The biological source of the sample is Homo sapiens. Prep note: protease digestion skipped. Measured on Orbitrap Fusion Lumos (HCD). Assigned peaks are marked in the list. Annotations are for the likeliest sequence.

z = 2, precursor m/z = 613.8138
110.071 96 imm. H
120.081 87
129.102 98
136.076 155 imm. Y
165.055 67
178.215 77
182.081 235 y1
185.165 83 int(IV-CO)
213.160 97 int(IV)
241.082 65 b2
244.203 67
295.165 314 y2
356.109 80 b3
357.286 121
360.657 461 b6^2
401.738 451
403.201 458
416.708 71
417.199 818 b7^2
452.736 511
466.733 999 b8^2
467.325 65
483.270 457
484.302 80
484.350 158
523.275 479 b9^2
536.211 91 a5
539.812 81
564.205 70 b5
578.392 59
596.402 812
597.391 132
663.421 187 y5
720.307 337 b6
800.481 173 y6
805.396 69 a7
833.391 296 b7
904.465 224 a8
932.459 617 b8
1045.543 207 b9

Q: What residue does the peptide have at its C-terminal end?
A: Y = tyrosine.

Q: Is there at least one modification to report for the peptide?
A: Yes, it is modified: cyclisation to pyroglutamate on the N-terminus.

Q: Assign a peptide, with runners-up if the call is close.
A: (pyro)-QEDAHRIVLY (0.99)

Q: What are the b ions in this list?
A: b2, b3, b5, b6, b7, b8 and b9.

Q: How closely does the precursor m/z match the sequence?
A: The error is +3.2 ppm, given a calculated m/z of 613.8118.